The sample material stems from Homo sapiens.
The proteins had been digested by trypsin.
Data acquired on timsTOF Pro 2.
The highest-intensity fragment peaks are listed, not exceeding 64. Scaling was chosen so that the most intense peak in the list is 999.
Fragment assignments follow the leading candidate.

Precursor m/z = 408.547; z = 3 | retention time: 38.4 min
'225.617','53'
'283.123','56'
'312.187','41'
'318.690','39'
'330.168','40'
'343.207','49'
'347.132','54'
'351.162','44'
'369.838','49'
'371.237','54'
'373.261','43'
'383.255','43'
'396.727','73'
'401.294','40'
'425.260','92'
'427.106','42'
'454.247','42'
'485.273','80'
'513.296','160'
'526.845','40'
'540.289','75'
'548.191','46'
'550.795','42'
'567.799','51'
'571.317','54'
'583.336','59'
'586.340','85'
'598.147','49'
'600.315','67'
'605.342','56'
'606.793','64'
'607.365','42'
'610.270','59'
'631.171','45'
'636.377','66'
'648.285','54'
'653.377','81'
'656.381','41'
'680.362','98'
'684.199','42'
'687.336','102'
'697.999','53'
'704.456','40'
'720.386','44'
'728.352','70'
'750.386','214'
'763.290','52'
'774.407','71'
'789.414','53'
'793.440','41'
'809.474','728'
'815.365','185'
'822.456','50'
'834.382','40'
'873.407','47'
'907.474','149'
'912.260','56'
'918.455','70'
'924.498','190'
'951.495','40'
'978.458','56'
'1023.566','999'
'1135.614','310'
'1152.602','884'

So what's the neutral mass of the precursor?
That works out to 1222.619 Da: (m/z − 1.00728) × 3.

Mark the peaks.
y8: 1023.566
y9: 1152.602
y6: 809.474
y7: 924.498
y7-NH3: 907.474
y3: 425.260
y4: 540.289
y6-NH3++: 396.727
y9-H2O++: 567.799

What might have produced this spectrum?
1. AEVDLRDLHR (fairly high, 90%)

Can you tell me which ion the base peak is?
The annotation at m/z 1023.566 is y8, which stands for the last 8 residues (VDLRDLHR), charge 1+.

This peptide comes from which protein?
Rab11 family-interacting protein 1 (RAB11FIP1, Q6WKZ4), residues 107 to 116.

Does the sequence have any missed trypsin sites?
1, after R6.